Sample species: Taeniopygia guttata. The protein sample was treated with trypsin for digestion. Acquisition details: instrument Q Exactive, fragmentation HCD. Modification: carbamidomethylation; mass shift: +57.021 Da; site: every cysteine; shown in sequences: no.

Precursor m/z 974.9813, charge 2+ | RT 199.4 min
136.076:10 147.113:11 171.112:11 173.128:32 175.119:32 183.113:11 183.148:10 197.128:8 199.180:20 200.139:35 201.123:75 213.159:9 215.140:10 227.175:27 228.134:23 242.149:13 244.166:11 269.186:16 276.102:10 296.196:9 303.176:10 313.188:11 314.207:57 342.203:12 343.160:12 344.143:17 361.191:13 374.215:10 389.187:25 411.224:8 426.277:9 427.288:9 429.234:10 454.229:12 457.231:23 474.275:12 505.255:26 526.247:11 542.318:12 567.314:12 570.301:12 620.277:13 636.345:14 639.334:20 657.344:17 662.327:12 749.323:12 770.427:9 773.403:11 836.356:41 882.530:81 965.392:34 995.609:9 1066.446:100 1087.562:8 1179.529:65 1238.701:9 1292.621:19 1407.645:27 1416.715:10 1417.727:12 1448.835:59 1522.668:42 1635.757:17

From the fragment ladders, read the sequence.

The neutral mass is 1947.948 Da for the 2+ precursor at m/z 974.9813.

y series (read from the C-terminus; start 19.018, water plus a proton):
y1 175.119: +156.101 = R
y2 303.176: +128.057 = Q
y3 374.215: +71.039 = A
y4 505.255: +131.040 = M
y5 620.277: +115.022 = D
y6 749.323: +129.046 = E
y7 836.356: +87.033 = S
y8 965.392: +129.036 = E
y9 1066.446: +101.054 = T
y10 1179.529: +113.083 = L/I
y11 1292.621: +113.092 = L/I
y12 1407.645: +115.024 = D
y13 1522.668: +115.023 = D
y14 1635.757: +113.089 = L/I
Step from the final y ion to the whole peptide (MH+): 313.20 = a stretch that the mass alone does not identify

b series, reading in from the N-terminus, initial value a proton (1.007):
b2 201.123: +200.116 = perhaps L/I + S, or T + V (order unknown)
b3 314.207: +113.084 = L/I
b4 427.288: +113.081 = L/I
b5 542.318: +115.030 = D
b6 657.344: +115.026 = D
b7 770.427: +113.083 = L/I

So far the sequence reads (200.116 Da)LLDDLLTESEDMAQR, with masses in place of the unread parts. I and L are not distinguished.

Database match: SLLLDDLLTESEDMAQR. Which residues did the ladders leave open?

200.116: SL, 200.116 by calculation
Its calculated mass is 1947.946 Da, and the precursor gives 1947.948.

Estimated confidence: secure, 99%
Annotated peaks: 1066.446 y9, 201.123 b2, 1179.529 y10, 314.207 b3, 1522.668 y13, 836.356 y7, 965.392 y8, 173.128 a2, 175.119 y1, 227.175 LL internal, 1407.645 y12, 505.255 y4, 457.231 LLDD internal, 199.180 LL-CO internal, 639.334 b6-H2O, 1292.621 y11, 657.344 b6, 344.143 LDD internal, 1635.757 y14, 620.277 y5, 749.323 y6, 342.203 LLD internal, 542.318 b5, 183.113 b2-H2O, 374.215 y3, 303.176 y2, 215.140 LT internal, 296.196 b3-H2O, 427.288 b4, 770.427 b7, 197.128 LT-H2O internal